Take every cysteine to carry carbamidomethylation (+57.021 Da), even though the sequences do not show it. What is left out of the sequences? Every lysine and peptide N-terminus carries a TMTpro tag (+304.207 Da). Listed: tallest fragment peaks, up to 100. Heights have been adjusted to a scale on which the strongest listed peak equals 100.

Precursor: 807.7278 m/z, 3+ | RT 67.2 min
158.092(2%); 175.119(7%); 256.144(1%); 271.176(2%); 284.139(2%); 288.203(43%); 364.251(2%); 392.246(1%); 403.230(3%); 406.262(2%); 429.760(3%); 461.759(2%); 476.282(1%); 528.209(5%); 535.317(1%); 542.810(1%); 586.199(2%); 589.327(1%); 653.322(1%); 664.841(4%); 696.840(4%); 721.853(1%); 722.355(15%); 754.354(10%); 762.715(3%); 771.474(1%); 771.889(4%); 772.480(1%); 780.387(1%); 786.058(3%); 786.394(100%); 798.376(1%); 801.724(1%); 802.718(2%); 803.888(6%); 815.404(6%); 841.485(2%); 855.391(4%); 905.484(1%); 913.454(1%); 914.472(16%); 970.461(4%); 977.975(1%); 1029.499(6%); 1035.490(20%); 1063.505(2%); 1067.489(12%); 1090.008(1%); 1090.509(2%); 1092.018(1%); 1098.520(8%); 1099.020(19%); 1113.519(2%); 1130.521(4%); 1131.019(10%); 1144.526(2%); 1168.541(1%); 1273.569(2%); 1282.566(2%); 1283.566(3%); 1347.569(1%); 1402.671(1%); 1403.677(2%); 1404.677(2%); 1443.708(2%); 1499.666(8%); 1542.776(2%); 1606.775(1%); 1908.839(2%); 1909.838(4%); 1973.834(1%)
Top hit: SM[Oxidation]NLRPEEDDVPWEDLR (0.99)
Modifications: oxidation on M2; Chemical formula: C97[13C]7H162N26[15N]2O36S; Calculated mass: 2420.1603 Da; Share of listed intensity explained: 63%; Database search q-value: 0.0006; Source protein: N-alpha-acetyltransferase 25, NatB auxiliary subunit (Naa25, Q8BWZ3); Position in protein: 637-653; Precursor neutral mass: 2420.162 Da
Ion assignments:
175.119,y1
288.203,y2
403.230,y3
815.404,y6
914.472,y7
1029.499,y8
1144.526,y9
1273.569,y10
1499.666,y12
392.246,b1
653.322,b3
461.759,b5(2+)
696.840,b9(2+)
754.354,b10(2+)
1606.775,b11
803.888,b11(2+)
1067.489,b15(2+)
158.092,y1-17
271.176,y2-17
798.376,y6-17
589.327,b3-64
905.484,b5-17
1443.708,b10-64
1542.776,b11-64
364.251,a1
786.394,prec-64(3+)
801.724,prec-18(3+)
528.209,internal-PWED
586.199,internal-PEEDD

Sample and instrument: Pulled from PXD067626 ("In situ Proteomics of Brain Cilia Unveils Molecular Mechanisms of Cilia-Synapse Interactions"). The sample was taken from Mus musculus. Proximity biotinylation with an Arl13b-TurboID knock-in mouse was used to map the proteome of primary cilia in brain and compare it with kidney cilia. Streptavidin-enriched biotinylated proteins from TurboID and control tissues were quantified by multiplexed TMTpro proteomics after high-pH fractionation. The sample: extract: streptavidin-enriched biotinylated proteins; fraction: fraction 3. The digest was prepared with trypsin. Note that fragmentation was by HCD.